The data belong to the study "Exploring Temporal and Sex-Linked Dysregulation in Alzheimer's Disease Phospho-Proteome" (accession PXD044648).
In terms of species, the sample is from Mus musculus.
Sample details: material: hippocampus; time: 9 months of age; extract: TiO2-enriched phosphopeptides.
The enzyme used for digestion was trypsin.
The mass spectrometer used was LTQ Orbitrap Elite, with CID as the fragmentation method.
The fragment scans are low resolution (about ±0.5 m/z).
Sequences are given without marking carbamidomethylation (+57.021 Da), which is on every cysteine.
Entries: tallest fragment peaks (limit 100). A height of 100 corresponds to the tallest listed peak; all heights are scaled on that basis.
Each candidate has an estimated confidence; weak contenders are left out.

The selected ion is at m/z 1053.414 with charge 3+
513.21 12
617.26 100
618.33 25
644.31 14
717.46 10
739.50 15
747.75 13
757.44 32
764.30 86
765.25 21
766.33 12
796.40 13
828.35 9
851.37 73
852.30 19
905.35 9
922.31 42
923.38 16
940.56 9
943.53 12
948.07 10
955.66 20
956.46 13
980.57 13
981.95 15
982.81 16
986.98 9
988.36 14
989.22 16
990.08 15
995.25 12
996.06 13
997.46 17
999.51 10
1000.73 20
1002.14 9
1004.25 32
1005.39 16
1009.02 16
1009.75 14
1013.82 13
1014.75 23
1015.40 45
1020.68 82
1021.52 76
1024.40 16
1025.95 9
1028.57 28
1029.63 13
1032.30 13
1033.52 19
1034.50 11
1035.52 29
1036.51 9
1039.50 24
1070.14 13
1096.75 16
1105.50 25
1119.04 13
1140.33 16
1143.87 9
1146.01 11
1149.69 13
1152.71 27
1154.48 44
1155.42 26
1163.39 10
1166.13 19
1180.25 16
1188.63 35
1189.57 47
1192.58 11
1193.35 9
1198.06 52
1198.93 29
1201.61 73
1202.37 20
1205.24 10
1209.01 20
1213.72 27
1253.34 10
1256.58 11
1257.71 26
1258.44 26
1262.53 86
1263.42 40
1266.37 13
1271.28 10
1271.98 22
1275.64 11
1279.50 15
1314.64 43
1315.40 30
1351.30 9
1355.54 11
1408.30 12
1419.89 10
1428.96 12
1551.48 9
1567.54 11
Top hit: ESQSVLIADGDGS[Phospho]EVS[Phospho]DEEEASFPSEER
Estimated confidence: 0.90
Modified residues: phosphorylation on S13 and phosphorylation on S16
Chemical formula: C122H190N32O62P2
Bond coverage: 9 of 27
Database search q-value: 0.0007
Protein match: Cyclin-G-associated kinase (Gak, Q99KY4)
Residues whose order the peaks leave open: E1-L6, G10-V15, S16-E20, P24-R28
Interpreted peaks: 513.21 [b5-H2O], 617.26 [y5], 618.33 [y5 M+1], 644.31 [b6], 757.44 [b7], 764.30 [y6], 765.25 [y6 M+1], 828.35 [b8], 851.37 [y7], 852.30 [y7 M+1], 905.35 [y8-NH3], 922.31 [y8], 923.38 [y8 M+1], 943.53 [b9], 1020.68 [precursor-H3PO4+++], 1105.50 [b21-H3PO4++], 1119.04 [b20++], 1154.48 [b21++ or b12-H2O], 1166.13 [y20++], 1198.06 [b22++], 1201.61 [y21++], 1258.44 [y22++], 1262.53 [b23-H2O++], 1314.64 [y23++ or b25-H3PO4++], 1567.54 [b15]